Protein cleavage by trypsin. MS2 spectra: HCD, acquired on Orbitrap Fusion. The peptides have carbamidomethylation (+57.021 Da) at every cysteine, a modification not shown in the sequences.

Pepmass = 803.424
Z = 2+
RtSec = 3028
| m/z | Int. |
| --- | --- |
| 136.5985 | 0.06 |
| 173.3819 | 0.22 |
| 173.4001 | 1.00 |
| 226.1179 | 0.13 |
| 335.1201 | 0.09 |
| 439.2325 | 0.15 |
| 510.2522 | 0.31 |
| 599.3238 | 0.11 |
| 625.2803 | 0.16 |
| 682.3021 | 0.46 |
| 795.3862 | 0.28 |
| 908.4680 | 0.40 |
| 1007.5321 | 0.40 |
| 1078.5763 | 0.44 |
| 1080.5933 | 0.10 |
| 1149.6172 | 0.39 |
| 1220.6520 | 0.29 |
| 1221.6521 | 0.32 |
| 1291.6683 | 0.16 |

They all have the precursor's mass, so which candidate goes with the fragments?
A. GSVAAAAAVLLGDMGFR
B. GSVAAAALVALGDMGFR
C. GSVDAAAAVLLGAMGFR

Option: A; peptide: GSVAAAAAVLLGDMGFR. Matched b and y fragment ions: 10 for A, 8 for B and 1 for C.

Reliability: confident, 99%
Assigned peaks: 510.2522 = y4 | 625.2803 = y5 | 682.3021 = y6 | 795.3862 = y7 | 908.4680 = y8 | 1007.5321 = y9 | 1078.5763 = y10 | 1149.6172 = y11 | 1220.6520 = y12 | 599.3238 = b8 | 226.1179 = b3-H2O | 439.2325 = b6-H2O | 1221.6521 = y12 13C